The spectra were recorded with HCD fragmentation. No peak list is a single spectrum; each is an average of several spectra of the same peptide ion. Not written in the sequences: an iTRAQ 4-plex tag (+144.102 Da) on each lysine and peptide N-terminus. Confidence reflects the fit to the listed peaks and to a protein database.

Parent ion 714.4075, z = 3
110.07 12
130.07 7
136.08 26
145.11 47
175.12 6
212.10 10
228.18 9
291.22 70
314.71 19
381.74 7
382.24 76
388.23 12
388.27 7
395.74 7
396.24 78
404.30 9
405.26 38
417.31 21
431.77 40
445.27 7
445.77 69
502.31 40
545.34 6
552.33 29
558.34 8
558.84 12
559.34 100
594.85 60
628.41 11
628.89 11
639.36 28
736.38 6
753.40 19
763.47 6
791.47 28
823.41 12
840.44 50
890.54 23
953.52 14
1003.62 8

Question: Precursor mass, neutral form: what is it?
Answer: That works out to 2140.201 Da: (m/z − 1.00728) × 3.

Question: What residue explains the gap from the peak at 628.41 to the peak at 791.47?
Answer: A difference of 163.06 is observed; it matches tyrosine (Y), residue mass 163.06.

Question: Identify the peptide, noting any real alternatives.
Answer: KPNYVLNALSNSFNK
ID confidence: 99%

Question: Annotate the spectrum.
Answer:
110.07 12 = ?
130.07 7 = ?
136.08 26 = imm. Y
145.11 47 = whole tag
175.12 6 = ?
212.10 10 = int. PN
228.18 9 = ?
291.22 70 = y1
314.71 19 = b3^2
381.74 7 = ?
382.24 76 = ?
388.23 12 = y2-NH3
388.27 7 = ?
395.74 7 = ?
396.24 78 = b4^2
404.30 9 = ?
405.26 38 = y2
417.31 21 = b1
431.77 40 = ?
445.27 7 = ?
445.77 69 = b5^2
502.31 40 = b6^2
545.34 6 = ?
552.33 29 = y3
558.34 8 = ?
558.84 12 = ?
559.34 100 = b7^2
594.85 60 = b8^2
628.41 11 = b3
628.89 11 = ?
639.36 28 = y4
736.38 6 = y5-NH3
753.40 19 = y5
763.47 6 = a4
791.47 28 = b4
823.41 12 = y6-NH3
840.44 50 = y6
890.54 23 = b5
953.52 14 = y7
1003.62 8 = b6

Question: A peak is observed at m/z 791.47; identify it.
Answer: m/z 791.47 = b4; the first 4 residues (KPNY), charge 1+.

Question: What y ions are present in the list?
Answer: y1, y2, y3, y4, y5, y6 and y7.